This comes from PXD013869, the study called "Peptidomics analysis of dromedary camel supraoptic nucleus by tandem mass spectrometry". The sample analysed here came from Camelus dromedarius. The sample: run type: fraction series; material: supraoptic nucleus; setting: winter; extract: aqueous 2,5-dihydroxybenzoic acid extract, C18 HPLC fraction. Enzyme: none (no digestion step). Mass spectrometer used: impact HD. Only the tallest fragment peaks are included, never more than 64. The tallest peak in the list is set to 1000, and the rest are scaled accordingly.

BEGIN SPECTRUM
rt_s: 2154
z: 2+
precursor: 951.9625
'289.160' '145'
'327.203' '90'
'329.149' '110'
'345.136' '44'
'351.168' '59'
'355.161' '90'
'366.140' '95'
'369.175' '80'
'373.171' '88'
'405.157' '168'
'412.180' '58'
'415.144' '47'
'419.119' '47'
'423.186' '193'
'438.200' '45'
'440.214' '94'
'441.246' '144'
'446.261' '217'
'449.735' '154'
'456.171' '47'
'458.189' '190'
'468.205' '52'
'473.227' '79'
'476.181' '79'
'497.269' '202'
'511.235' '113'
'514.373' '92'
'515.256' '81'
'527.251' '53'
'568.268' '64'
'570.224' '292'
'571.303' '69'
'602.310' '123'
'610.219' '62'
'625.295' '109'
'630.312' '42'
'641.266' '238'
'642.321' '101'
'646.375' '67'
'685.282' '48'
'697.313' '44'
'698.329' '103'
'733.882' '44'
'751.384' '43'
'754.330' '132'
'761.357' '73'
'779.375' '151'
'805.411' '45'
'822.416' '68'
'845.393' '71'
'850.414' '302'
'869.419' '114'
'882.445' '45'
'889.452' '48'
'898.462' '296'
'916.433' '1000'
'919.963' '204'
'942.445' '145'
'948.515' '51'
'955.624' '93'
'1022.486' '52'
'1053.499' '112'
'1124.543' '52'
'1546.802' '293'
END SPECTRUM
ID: NVINGGSHAGNKLAM(+15.99)QEF [99%]
Modifications: oxidation on M15; Chemical formula: C80H127N25O27S; Monoisotopic mass: 1901.9054 Da; Mass error: +2.7 ppm; Matched intensity: 36%; Cleavages seen: 12 of 17; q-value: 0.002; Observed mass: 1901.910 Da; Order taken from the database: N1-V2, G5-S7, G10-N11, Q16-E17
Identified fragments: b3 327.203 | y3 423.186 | b4 441.246 | AM(+15.99)QE internal 476.181 | b11^2 511.235 | y9^2 527.251 | y4 570.224 | b7-17 625.295 | y5 641.266 | b7 642.321 | a8 751.384 | y6 754.330 | b8-18 761.357 | b8 779.375 | a9 822.416 | y16^2 845.393 | b9 850.414 | b17^2 869.419 | y7 882.445 | precursor-64^2 919.963 | y9 1053.499 | y10 1124.543